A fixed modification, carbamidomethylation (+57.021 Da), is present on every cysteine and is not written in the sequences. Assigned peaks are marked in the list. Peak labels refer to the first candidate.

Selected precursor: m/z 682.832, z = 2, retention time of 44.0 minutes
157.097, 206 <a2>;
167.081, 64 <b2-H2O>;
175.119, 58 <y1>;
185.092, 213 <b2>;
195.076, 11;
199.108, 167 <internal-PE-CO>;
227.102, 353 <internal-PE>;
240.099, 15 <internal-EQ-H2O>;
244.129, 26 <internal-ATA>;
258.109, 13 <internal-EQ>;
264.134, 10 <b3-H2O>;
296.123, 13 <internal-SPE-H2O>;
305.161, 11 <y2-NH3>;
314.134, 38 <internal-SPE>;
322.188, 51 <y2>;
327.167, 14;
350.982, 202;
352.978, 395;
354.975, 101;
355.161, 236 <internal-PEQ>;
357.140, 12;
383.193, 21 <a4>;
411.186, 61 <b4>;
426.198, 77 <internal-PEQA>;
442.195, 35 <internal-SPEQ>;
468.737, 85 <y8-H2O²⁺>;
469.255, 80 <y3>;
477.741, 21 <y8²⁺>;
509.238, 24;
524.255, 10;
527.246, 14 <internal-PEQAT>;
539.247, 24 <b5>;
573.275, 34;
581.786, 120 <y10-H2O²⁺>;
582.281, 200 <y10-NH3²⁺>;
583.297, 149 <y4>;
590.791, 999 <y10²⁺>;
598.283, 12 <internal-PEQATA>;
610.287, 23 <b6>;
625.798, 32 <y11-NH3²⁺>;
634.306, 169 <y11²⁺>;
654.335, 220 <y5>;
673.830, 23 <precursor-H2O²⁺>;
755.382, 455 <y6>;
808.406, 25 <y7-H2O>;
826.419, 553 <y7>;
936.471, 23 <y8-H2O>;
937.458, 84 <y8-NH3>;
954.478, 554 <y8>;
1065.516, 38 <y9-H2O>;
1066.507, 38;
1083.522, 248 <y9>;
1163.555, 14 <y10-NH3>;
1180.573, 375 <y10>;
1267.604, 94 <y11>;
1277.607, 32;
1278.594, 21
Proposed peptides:
  PSPEQATANFFR, probability 99%
Calculated mass: 1363.6521 Da | Cleavages seen: 11 of 11 | Species: Homo sapiens | Order not shown by the fragments: none

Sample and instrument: Taxon: Homo sapiens. Peptides were produced with trypsin as the protease. Tandem mass spectra were obtained by HCD.